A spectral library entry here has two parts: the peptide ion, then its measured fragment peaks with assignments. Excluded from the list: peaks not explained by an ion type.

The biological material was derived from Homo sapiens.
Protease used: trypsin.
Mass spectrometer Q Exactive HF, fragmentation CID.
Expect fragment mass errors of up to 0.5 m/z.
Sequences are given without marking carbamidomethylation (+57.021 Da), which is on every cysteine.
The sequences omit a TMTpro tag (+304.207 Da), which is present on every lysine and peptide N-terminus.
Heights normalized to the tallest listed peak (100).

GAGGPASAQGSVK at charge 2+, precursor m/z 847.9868
m/z 362.19 (I 16.08) <b1>
m/z 433.29 (I 19.81) <b2>
m/z 451.30 (I 100.00) <y1>
m/z 490.28 (I 19.21) <b3>
m/z 547.35 (I 34.28) <b4>
m/z 550.37 (I 29.61) <y2>
m/z 637.38 (I 23.55) <y3>
m/z 694.45 (I 71.68) <y4>
m/z 695.64 (I 12.44) <y4 isotope>
m/z 715.38 (I 44.70) <b6>
m/z 716.45 (I 8.16) <b6 isotope>
m/z 784.42 (I 14.89) <b7-H2O>
m/z 802.46 (I 38.89) <b7>
m/z 803.53 (I 6.62) <b7 isotope>
m/z 804.41 (I 11.15) <y5-H2O>
m/z 805.47 (I 18.64) <y5-NH3>
m/z 822.42 (I 26.83) <y5>
m/z 839.19 (I 63.18) <parent-H2O(2+)>
m/z 855.49 (I 15.82) <b8-H2O>
m/z 873.42 (I 21.68) <b8>
m/z 893.50 (I 44.02) <y6>
m/z 980.59 (I 47.97) <y7>
m/z 981.52 (I 11.12) <y7 isotope>
m/z 1001.49 (I 55.18) <b9>
m/z 1002.46 (I 14.76) <b9 isotope>
m/z 1058.58 (I 16.47) <b10>
m/z 1127.55 (I 9.77) <b11-H2O>
m/z 1145.55 (I 25.90) <b11>
m/z 1148.63 (I 40.92) <y9>
m/z 1149.64 (I 10.54) <y9 isotope>
m/z 1205.61 (I 19.90) <y10>
m/z 1216.60 (I 11.14) <a12>
m/z 1226.62 (I 34.13) <b12-H2O>
m/z 1244.58 (I 62.16) <b12>
m/z 1262.69 (I 37.99) <y11>
m/z 1333.72 (I 14.76) <y12>
Posterior probability: 0.99

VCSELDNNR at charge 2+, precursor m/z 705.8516
m/z 376.28 (I 10.05) <a1>
m/z 386.17 (I 10.26) <y3-NH3>
m/z 403.20 (I 73.24) <y3>
m/z 518.22 (I 4.52) <y4>
m/z 564.23 (I 8.81) <b2>
m/z 631.30 (I 22.51) <y5>
m/z 632.29 (I 4.84) <y5 isotope>
m/z 697.01 (I 59.62) <parent-H2O(2+)>
m/z 780.31 (I 35.84) <b4>
m/z 781.28 (I 3.87) <b4 isotope>
m/z 847.37 (I 7.73) <y7>
m/z 893.46 (I 14.20) <b5>
m/z 990.33 (I 8.53) <y8-NH3>
m/z 1007.37 (I 41.11) <y8>
m/z 1008.45 (I 100.00) <b6>
m/z 1009.41 (I 12.61) <b6 isotope>
m/z 1122.44 (I 5.92) <b7>
m/z 1236.56 (I 8.27) <b8>
Posterior probability: 0.99

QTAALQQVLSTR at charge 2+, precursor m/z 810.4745
m/z 433.31 (I 27.01) <b1>
m/z 534.27 (I 15.13) <b2>
m/z 605.36 (I 16.43) <b3>
m/z 676.37 (I 23.20) <b4>
m/z 703.42 (I 13.45) <y6>
m/z 789.58 (I 37.71) <b5>
m/z 790.60 (I 12.22) <b5 isotope>
m/z 801.65 (I 100.00) <parent-H2O(2+)>
m/z 831.48 (I 14.86) <y7>
m/z 917.49 (I 16.65) <b6>
m/z 944.50 (I 15.54) <y8>
m/z 1015.52 (I 24.90) <y9>
m/z 1045.58 (I 12.90) <b7>
m/z 1086.58 (I 23.26) <y10>
m/z 1187.67 (I 38.77) <y11>
Posterior probability: 0.99